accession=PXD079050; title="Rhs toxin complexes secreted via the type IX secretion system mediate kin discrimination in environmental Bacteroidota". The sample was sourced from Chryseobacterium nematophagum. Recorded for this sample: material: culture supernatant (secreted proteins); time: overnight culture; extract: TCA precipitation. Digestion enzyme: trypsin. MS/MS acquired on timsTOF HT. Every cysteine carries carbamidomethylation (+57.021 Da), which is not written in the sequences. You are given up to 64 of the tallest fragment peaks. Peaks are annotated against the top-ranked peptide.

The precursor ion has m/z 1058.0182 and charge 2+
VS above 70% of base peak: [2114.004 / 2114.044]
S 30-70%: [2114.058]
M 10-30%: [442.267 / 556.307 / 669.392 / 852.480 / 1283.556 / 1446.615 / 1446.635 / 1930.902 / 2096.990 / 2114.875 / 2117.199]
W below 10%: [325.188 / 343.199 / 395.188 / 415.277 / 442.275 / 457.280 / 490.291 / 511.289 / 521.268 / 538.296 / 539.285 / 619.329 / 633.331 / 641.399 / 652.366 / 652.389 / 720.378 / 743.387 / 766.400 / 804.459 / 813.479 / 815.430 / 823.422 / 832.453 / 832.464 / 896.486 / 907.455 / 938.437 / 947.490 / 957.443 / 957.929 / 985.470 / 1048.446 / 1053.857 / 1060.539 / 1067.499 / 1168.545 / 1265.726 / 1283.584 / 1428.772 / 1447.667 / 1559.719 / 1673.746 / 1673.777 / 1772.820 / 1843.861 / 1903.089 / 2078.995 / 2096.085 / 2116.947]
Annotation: 325.188 is b4-18, 343.199 is b4, 442.267 is b5, 490.291 is y4, 538.296 is b6-18, 539.285 is b6-17, 556.307 is b6, 619.329 is y5, 641.399 is a7, 652.366 is b7-17, 669.392 is b7, 766.400 is y6, 804.459 is a8, 815.430 is b8-17, 823.422 is y7, 832.453 is b8, 938.437 is y8, 947.490 is b9, 957.443 is y17-17^2, 1067.499 is y9, 1168.545 is y10, 1283.556 is y11, 1446.635 is y12, 1559.719 is y13, 1673.746 is y14, 1772.820 is y15, 1843.861 is y16, 1930.902 is y17
Assignment: AISAVNLYDTEDGFETEIK (0.99)
Molecular formula: C93H143N21O35
Monoisotopic mass: 2114.0055 Da
Cleavages seen: 14 of 18
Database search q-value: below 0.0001
Observed mass: 2114.022 Da
Residues whose order the peaks leave open: A1-I2, T16-K19